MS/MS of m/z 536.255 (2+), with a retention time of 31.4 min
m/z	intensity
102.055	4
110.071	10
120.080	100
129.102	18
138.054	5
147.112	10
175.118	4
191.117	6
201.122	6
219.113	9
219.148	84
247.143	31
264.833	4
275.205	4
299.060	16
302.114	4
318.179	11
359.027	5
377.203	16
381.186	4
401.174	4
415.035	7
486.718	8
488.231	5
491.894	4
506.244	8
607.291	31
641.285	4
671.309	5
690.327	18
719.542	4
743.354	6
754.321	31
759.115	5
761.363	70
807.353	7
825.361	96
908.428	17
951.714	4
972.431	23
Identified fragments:
* 147.112 = y1
* 377.203 = y3
* 506.244 = y4
* 607.291 = y5
* 754.321 = y6
* 825.361 = y7
* 972.431 = y8
* 486.718 = y8^2+
* 247.143 = b2
* 318.179 = b3
* 129.102 = y1-H2O
* 488.231 = y4-H2O
* 690.327 = y6-CH4SO
* 761.363 = y7-CH4SO
* 807.353 = y7-H2O
* 908.428 = y8-CH4SO
* 219.148 = a2
* 191.117 = internal-FA-CO
* 219.113 = internal-FA
* 102.055 = imm. E
* 120.080 = imm. F
Rank 1: VFAM(ox)TETEK
Confidence: very high, 99%
Modified residues: oxidation on M4 | Chemical formula: C46H74N10O17S | Monoisotopic mass: 1070.4954 Da | Matched intensity: 85% | Cleavages seen: 7 of 8 | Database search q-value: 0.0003

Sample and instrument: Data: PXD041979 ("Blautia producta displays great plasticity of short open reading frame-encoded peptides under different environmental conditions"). The sample is from Blautia producta ATCC 27340 = DSM 2950. Peptides were produced with trypsin as the protease. Fragmentation | HCD.